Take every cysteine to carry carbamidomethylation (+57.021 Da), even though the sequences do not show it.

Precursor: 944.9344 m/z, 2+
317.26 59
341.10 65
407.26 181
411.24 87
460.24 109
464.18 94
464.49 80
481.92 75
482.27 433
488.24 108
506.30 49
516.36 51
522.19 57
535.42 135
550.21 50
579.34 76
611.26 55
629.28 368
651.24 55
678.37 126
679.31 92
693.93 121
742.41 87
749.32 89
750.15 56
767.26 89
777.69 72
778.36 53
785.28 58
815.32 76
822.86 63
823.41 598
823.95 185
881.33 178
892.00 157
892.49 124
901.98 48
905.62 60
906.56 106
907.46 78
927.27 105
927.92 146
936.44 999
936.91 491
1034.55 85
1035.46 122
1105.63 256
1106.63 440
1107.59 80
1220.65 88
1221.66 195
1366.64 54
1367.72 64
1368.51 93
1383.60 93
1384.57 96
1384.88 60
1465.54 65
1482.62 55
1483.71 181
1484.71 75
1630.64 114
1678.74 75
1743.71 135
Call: EDNFYDAEQVRDFLK 99%
PTMs: none
Formula: C84H121N21O29
Calculated mass: 1887.8639 Da
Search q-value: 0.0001
From protein: Clathrin heavy chain (AB1Y20_005212, A0AB34J4Q6)
Position in protein: 151-165
Fragment ions: 936.91 p-NH3++, 1105.63 y9, 407.26 y3, 678.37 y5, 488.24 b4-H2O, 1384.57 y11 M+1, 1383.60 y11, 767.26 b6-NH3, 1220.65 y10, 1034.55 y8, 815.32 b13++, 777.69 y6, 341.10 b3-H2O, 1465.54 b12-NH3, 1367.72 b11, 822.86 y13++, 905.62 y7, 522.19 y4, 651.24 b5-H2O, 1482.62 b12, 1366.64 y11-NH3, 506.30 b4

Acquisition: The sample derives from Prymnesium parvum. Recorded for this sample: strain: 12B1; material: lyophilized cell pellet; extract: tryptic peptides (urea/SDS lysate). Proteolytic enzyme: trypsin. Recorded with CID fragmentation (instrument: Orbitrap Fusion). Expect fragment mass errors of up to 0.5 m/z.